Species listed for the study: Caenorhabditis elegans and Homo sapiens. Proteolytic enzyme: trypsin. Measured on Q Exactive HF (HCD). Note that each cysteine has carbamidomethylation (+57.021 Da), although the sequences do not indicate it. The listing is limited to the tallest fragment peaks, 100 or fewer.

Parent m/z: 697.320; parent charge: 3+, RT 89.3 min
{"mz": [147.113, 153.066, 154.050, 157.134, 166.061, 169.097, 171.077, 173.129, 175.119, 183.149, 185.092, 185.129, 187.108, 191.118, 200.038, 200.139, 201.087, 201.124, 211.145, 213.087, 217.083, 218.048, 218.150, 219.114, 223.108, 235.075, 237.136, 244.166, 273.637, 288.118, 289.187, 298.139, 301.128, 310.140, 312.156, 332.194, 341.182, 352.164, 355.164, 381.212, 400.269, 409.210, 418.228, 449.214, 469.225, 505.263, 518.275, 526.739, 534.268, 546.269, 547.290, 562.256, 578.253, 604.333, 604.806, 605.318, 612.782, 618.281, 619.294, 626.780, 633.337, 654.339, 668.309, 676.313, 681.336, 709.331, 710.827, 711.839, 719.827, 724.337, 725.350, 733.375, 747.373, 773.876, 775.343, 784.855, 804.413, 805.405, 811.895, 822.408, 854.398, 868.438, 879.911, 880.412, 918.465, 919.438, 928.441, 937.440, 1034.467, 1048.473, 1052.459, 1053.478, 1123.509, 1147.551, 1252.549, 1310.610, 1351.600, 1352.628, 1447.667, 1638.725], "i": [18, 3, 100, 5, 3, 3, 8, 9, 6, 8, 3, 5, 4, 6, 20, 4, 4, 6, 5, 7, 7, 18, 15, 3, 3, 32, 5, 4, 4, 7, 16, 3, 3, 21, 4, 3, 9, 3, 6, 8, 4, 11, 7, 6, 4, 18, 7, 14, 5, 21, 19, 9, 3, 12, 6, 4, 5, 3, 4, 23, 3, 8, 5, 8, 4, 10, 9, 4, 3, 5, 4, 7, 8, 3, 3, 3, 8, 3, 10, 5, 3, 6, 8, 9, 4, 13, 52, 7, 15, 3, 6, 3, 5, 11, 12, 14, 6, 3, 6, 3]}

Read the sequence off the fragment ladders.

For the precursor at m/z 697.320 in charge state 3+, the neutral mass is 2088.938 Da.

y ions, from the C-terminus, starting at water plus a proton (19.018):
y1 147.113: +128.095 = K
y2 218.150: +71.037 = A
y3 289.187: +71.037 = A
y4 418.228: +129.041 = E
y5 505.263: +87.035 = S
y6 604.333: +99.070 = V
y7 733.375: +129.042 = E
y8 804.413: +71.038 = A
y9 919.438: +115.025 = D
y10 1034.467: +115.029 = D
y11 1147.551: +113.084 = L/I
y12 1310.610: +163.059 = Y
y13 1447.667: +137.057 = H
From: last y ion; to: whole peptide (MH+); difference: 642.28 = a gap, left open

Reading, N- to C-terminus: <642.28>HYLDDAEVSEAAK (unresolved stretches are given as masses). Mass does not tell L from I, so L stands for either.

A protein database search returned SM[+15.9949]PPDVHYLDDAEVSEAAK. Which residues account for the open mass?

642.28: SM[+15.9949]PPDV, 642.268 by calculation
Calculated mass 2088.931 Da; observed 2088.938 Da.

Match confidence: confident
Fragment annotation: y17++ (928.441), b2 (235.075), int PPD (310.140), int PPDVH (546.269), y5 (505.263), y1 (147.113), y3 (289.187), y2 (218.150), y10 (1034.467), y12 (1310.610), y9 (919.438), y6 (604.333), y11 (1147.551), int PPDV (409.210), int PPDVHY (709.331), y16++ M+1 (880.412), y8 (804.413), b2-CH4SO (171.077), y16++ (879.911), y4 (418.228), int SEA (288.118), y7 (733.375), y2-NH3 (201.124), y13 (1447.667), int PDVH (449.214), y13++ (724.337), y18+++ (668.309), y17+++ (619.294), int PDV (312.156), y2-H2O (200.139), int DVH (352.164), y14++ (773.876)